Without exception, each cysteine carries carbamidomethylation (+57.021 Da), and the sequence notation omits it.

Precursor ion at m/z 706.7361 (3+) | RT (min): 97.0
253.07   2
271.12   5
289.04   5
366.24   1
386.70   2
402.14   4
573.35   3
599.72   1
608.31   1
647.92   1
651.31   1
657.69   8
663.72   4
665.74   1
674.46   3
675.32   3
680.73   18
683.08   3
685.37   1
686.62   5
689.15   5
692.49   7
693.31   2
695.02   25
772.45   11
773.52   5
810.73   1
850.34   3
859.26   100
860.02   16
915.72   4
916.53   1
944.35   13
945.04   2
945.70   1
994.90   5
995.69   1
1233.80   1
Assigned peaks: y6 = 675.32, y7 = 772.45, y17++ = 859.26, y18++ = 915.72, y19++ = 944.35, y20++ = 994.90, b3 = 289.04, b4 = 402.14, b3-H2O = 271.12, y7 isotope = 773.52
Putative peptide: (+43.01)-STGLPLVLHGGTGIPTADIKK (40%)
Precursor neutral mass: 2117.186 Da

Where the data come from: The sample was obtained from Bacillus subtilis subsp. subtilis str. 168. The digestion used trypsin. Fragmented using CID. Fragment m/z values are accurate only to about 0.5.